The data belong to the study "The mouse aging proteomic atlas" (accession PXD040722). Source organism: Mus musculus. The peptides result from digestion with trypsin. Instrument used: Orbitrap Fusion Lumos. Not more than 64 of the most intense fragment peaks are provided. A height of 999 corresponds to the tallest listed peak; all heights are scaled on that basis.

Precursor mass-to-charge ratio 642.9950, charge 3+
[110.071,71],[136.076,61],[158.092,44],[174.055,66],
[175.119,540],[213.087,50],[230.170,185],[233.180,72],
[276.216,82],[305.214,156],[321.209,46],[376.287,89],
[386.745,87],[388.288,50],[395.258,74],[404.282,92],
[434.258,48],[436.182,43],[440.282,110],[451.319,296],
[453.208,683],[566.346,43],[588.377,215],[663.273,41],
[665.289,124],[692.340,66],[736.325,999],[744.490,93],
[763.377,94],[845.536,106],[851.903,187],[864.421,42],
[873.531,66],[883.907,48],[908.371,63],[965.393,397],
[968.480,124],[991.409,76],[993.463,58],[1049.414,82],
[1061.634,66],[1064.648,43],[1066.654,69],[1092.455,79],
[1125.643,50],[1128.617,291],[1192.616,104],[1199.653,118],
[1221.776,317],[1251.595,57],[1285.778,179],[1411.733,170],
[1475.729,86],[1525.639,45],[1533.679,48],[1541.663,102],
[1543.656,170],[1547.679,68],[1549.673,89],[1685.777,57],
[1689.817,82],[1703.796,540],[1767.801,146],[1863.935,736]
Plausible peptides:
1. [+304.2071]-EEEATEW[+31.9898]QHK[+304.2071], 40%
2. another sequence or form, 60%
Neutral mass: 1925.963 Da
Interpreted peaks:
Imm-H	110.07
cleaved tag	305.21
b1	434.26
y1	451.32
y2	588.38
b3	692.34
b4	763.38
b5	864.42
b6	993.46